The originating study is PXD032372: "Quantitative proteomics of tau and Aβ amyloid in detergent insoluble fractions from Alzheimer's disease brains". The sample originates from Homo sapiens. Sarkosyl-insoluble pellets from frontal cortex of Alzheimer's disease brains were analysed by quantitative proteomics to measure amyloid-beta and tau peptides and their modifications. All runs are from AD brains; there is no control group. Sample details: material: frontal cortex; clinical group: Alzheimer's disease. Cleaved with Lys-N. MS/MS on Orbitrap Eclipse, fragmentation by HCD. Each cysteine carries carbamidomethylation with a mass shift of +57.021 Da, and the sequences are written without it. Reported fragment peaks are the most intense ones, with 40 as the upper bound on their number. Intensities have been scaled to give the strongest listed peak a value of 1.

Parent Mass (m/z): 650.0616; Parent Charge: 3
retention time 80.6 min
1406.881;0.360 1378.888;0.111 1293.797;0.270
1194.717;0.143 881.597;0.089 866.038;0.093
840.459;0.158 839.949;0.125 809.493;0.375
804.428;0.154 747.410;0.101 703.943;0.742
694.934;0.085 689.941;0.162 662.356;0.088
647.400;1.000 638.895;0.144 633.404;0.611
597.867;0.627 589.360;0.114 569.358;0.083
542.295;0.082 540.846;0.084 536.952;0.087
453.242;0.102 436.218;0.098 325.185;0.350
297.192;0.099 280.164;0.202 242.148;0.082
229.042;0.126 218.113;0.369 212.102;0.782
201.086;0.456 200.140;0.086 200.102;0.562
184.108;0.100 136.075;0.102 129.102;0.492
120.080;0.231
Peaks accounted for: {"int PN-CO": 184.108, "y2-H2O": 200.102, "y2-NH3": 201.086, "int PN": 212.102, "y2": 218.113, "int IQ": 242.148, "int LPN": 325.185, "int PNIQ": 453.242, "b10²⁺": 540.846, "y5": 542.295, "b11²⁺": 569.358, "b12-NH3²⁺": 589.360, "b12²⁺": 597.867, "b13-NH3²⁺": 638.895, "b13²⁺": 647.400, "b14-H2O²⁺": 694.934, "b14²⁺": 703.943, "b16²⁺": 809.493, "b17²⁺": 866.038, "b8": 881.597, "b12": 1194.717, "b13": 1293.797, "a14": 1378.888, "b14": 1406.881}
Top hit: KLLGRVTIAQGGVLPNIQA
Confidence: very likely, 90%
Neutral mass: 1947.163 Da; Specificity: one end was not made by the enzyme; Residues the ladder does not order: K1-I8, A9-Q10, P15-N16, Q18-A19